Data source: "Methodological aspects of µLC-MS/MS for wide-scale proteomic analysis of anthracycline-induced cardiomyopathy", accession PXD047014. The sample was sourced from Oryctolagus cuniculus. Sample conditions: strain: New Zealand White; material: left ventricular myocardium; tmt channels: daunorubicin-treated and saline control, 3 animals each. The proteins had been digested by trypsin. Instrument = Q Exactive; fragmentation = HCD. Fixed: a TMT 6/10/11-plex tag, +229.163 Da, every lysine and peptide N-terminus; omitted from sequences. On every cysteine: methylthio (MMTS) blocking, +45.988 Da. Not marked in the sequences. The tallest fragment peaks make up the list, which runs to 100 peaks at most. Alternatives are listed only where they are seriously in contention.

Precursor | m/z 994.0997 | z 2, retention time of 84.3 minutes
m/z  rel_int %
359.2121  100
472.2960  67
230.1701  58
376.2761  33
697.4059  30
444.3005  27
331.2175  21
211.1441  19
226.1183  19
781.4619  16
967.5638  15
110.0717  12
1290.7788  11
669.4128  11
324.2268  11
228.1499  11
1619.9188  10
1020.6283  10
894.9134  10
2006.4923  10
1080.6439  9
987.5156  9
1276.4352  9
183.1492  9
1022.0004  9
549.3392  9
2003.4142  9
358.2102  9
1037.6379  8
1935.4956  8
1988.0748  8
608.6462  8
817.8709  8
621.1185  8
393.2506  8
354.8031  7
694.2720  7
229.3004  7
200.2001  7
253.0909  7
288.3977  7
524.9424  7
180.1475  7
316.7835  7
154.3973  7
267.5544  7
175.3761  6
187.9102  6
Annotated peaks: 376.2761 (y1 +K); 781.4619 (y4 +EYL); 967.5638 (y6 +SV); 1080.6439 (y7 +L); 1290.7788 (y9 +PL); 359.2121 (b1 +E); 472.2960 (b2 +L); 697.4059 (b4 +PQ); 1020.6283 (b7 +PLL); 331.2175 (a1); 444.3005 (a2); 669.4128 (a4); 183.1492 (int LP-CO); 211.1441 (int LP); 226.1183 (int PQ); 324.2268 (int PLL); 549.3392 (int PQPLL); 230.1701 (tag ion)
Best hit: ELPQPLLSVEYLK
Assignment confidence: confident
Alternative assignments: none
Modified residues: only the fixed ones
Monoisotopic mass: 1986.1807 Da
Bond coverage: 7 of 12
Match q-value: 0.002
From protein: Rho GTPase-activating protein 18 (ARHGAP18, G1SX88)
Protein's organism: Oryctolagus cuniculus
Measured neutral mass: 1986.185 Da